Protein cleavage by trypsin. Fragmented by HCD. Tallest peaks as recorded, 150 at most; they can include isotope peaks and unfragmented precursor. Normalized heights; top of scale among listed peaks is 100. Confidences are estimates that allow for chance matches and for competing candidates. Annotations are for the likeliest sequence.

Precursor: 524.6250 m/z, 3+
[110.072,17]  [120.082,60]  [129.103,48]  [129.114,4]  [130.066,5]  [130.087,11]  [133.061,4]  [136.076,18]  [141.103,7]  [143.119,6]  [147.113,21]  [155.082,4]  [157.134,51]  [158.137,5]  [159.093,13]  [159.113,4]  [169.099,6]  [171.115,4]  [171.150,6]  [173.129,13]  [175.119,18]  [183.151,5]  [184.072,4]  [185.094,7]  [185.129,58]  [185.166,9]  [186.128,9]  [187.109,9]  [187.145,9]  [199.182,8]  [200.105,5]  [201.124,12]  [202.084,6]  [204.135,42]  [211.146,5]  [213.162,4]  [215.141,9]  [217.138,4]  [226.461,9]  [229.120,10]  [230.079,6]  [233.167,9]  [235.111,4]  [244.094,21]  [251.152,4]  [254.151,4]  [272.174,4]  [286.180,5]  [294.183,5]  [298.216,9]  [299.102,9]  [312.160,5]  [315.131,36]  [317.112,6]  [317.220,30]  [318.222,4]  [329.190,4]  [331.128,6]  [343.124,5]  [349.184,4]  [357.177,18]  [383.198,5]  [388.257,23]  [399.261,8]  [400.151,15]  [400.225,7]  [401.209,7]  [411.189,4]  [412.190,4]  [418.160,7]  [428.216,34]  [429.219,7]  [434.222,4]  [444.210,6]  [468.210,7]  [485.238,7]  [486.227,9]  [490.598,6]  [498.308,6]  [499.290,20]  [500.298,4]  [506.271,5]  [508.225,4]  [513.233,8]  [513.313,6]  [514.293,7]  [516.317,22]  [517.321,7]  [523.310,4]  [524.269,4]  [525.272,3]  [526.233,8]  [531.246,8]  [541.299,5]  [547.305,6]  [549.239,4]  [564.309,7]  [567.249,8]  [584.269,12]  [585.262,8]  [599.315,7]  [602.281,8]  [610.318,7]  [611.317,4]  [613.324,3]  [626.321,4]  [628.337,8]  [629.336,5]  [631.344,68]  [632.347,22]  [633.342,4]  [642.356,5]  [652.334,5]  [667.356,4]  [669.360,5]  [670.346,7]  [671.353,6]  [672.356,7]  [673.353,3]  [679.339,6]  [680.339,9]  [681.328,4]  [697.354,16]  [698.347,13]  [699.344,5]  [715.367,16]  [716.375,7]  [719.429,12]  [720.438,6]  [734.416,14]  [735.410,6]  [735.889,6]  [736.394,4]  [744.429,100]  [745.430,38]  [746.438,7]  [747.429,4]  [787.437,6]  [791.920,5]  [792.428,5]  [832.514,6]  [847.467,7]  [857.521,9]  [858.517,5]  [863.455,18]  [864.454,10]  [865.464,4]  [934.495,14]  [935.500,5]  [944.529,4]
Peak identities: 147.113 [y1], 204.135 [y2], 317.220 [y3], 159.113 [y3^2], 388.257 [y4], 516.317 [y5], 631.344 [y6], 744.429 [y7], 857.521 [y8], 185.129 [b2], 298.216 [b3], 399.261 [b4], 514.293 [b5], 628.337 [b6], 715.367 [b7], 129.103 [y1-H2O], 130.087 [y1-NH3], 187.109 [y2-NH3], 499.290 [y5-NH3], 610.318 [b6-H2O], 697.354 [b7-H2O], 698.347 [b7-NH3], 157.134 [a2], 143.119 [int LG-CO], 171.115 [int LG], 173.129 [int SI-CO], 184.072 [int NS-H2O], 187.145 [int LT-CO], 200.105 [int QA], 201.124 [int SI], 202.084 [int NS], 215.141 [int LT], 229.120 [int ID], 230.079 [int DN], 244.094 [int DQ], 286.180 [int ALT], 299.102 [int DNS-H2O], 315.131 [int DQA], 317.112 [int DNS], 331.128 [int TDN], 357.177 [int IDQ], 401.209 [int ALTD], 418.160 [int TDNS], 428.216 [int IDQA], 444.210 [int LTDN], 158.137 [a2 isotope], 318.222 [y3 isotope], 429.219 [int IDQA isotope], 500.298 [y5-NH3 isotope], 517.321 [y5 isotope], 611.317 [b6-H2O isotope], 629.336 [b6 isotope], 632.347 [y6 isotope], 699.344 [b7-NH3 isotope], 716.375 [b7 isotope], 745.430 [y7 isotope], 746.438 [y7 2nd isotope], 858.517 [y8 isotope]
Rank 1: IALTDNSIIDQALGK
Est. probability: 99%
Mods: none
Monoisotopic mass: 1570.8566 Da
Mass error: -2.2 ppm
Intensity explained: 59%
Cleavages seen: 13 of 14
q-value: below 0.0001
Precursor neutral mass: 1570.853 Da
Stretches of unproven order: I1-A2